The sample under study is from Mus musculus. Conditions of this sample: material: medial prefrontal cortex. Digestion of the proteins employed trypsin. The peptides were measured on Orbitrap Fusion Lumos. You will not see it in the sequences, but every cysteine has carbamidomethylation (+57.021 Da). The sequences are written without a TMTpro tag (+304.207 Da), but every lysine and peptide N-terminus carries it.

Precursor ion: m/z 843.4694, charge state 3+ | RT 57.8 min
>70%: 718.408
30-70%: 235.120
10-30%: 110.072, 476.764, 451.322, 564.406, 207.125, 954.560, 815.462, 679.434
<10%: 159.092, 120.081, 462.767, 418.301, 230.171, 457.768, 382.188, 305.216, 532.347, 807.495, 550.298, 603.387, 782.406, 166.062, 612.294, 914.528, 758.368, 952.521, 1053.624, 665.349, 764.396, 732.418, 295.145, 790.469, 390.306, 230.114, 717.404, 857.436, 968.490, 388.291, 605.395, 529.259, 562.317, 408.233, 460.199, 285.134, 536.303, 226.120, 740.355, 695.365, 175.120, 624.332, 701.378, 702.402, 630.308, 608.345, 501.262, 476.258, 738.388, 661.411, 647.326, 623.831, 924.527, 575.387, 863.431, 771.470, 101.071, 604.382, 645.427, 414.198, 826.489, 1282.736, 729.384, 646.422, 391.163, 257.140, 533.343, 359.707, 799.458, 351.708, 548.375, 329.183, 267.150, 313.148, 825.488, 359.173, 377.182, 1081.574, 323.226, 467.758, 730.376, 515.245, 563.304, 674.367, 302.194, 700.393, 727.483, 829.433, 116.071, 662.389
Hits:
* LNADPHFFTQVFQDLK [confident, 99%]
Formula: C106[13C]14H180N24[15N]4O31
Calculated monoisotopic mass: 2527.3720 Da
Mass error: +5.7 ppm
Bond coverage: 14 of 15
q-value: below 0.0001
Protein match: Cyclin-dependent kinase 5 activator 2 (Cdk5r2, O35926)
Location: 311-326
Taxon: Mus musculus
Precursor neutral mass: 2527.386 Da
Ion assignments: Q immonium 101.071, H immonium 110.072, F immonium 120.081, int PH-CO 207.125, int TQ 230.114, int PH 235.120, int HF-CO 257.140, int FF-CO 267.150, int HF 285.134, int FF 295.145, intact tag 305.216, int TQV 329.183, int FTQ-H2O 359.173, int FTQ 377.182, int PHF 382.188, a1 390.306, int FQD 391.163, b1 418.301, y1 451.322, b6-H2O²⁺ 467.758, b6²⁺ 476.764, int PHFF 529.259, b2 532.347, b7²⁺ 550.298, y2 564.406, a3 575.387, b3 603.387, b8²⁺ 623.831, b8²⁺ M+1 624.332, int PHFFT 630.308, b9-H2O²⁺ 665.349, y3 679.434, b4-H2O 700.393, b4-NH3 701.378, b4 718.408, b10-H2O²⁺ 729.384, b10²⁺ 738.388, int PHFFTQ 758.368, y4-NH3 790.469, y4 807.495, b5 815.462, a6 924.527, b6 952.521, y5 954.560, y6 1053.624, b7-H2O 1081.574, y8 1282.736